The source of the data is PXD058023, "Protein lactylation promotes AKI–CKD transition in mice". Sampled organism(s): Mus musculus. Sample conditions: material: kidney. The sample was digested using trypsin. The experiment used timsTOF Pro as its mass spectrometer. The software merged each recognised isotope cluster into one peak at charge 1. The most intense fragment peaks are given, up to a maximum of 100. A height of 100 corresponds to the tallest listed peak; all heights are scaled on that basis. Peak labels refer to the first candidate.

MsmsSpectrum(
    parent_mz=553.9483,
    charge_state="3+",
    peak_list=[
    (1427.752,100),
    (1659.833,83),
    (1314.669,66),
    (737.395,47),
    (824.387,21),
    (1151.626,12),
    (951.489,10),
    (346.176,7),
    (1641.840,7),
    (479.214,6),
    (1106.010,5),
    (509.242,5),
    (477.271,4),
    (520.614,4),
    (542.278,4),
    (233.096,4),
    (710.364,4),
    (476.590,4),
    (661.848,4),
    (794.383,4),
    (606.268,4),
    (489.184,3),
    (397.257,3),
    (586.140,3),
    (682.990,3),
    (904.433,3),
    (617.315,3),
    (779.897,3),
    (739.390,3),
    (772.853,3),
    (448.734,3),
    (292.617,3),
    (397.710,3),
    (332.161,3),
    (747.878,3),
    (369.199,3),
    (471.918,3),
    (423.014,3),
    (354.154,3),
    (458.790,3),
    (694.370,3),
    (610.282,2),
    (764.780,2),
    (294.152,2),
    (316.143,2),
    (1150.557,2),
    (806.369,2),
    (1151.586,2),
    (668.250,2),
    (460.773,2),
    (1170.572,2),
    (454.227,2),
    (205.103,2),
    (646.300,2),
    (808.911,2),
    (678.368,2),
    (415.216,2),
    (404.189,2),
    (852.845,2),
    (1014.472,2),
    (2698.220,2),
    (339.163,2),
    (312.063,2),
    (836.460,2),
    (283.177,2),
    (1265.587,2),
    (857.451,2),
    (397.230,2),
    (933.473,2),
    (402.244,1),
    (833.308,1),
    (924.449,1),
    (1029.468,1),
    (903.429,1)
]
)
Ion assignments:
397.257 → y3
737.395 → y6
369.199 → y6(2+)
836.460 → y7
951.489 → y8
1314.669 → y10
1427.752 → y11
476.590 → y11(3+)
779.897 → y12(2+)
233.096 → b2
346.176 → b3
509.242 → b4
824.387 → b6
933.473 → y8-18
806.369 → b6-18
404.189 → b6-17(2+)
205.103 → a2
1659.833 → precursor
415.216 → K[Lactyl]DV internal
454.227 → PENL internal
477.271 → IYK[Lactyl] internal
479.214 → YK[Lactyl]D internal
Candidate: TMIYK[Lactyl]DVPENLHK, 75%
Observed mass: 1658.823 Da